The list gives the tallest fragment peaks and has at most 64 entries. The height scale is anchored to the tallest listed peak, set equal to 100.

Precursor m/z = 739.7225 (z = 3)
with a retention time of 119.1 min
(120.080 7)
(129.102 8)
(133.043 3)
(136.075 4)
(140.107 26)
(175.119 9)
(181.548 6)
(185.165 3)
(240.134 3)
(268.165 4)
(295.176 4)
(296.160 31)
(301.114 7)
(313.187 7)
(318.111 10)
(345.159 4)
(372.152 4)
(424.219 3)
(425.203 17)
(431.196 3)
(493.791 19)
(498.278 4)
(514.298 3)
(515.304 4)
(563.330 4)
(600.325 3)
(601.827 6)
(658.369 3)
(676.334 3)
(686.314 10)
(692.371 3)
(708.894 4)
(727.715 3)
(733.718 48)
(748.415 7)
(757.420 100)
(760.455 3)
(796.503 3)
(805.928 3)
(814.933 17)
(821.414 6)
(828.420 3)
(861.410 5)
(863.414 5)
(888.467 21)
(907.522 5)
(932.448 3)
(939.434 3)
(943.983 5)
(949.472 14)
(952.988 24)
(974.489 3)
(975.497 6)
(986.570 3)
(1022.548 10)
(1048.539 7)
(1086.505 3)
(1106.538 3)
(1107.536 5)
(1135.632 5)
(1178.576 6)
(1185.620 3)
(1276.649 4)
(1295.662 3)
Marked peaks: 175.119: y(1) +R; 515.304: y(4) +PSR; 986.570: y(9); 493.791: y(9)++; 601.827: y(11)++ +TD; 658.369: y(12)++ +I; 708.894: y(13)++ +T; 757.420: y(14)++ +P; 814.933: y(15)++ +D; 888.467: y(16)++ +F; 952.988: y(17)++ +E; 313.187: b(2) +QK[Propionyl]; 498.278: y(4)-NH3; 1185.620: y(11)-NH3; 748.415: y(14)-H2O++; 805.928: y(15)-H2O++; 295.176: b(2)-H2O; 296.160: b(2)-NH3; 424.219: b(3)-H2O; 425.203: b(3)-NH3; 686.314: b(5)-H2O; 733.718: precursor-H2O+++; 120.080: immonium F
Call: QK[Propionyl]EFDPTITDASLSLPSRR, 0.90
Molecular formula: C96H157N27O33; Bonds covered: 10 of 18; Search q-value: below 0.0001; Organism: Homo sapiens

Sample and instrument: The study's record names Escherichia coli and Homo sapiens. Experimental condition: strain: A549; material: cells; treatment: 4% formaldehyde fixation; dose: 1 mM labeling reagent; time: 30 min labeling; medium: Ham's F-12K with 10% FBS. Proteins were digested with trypsin. The peptide ions were fragmented by HCD; the mass spectrometer was Orbitrap Eclipse.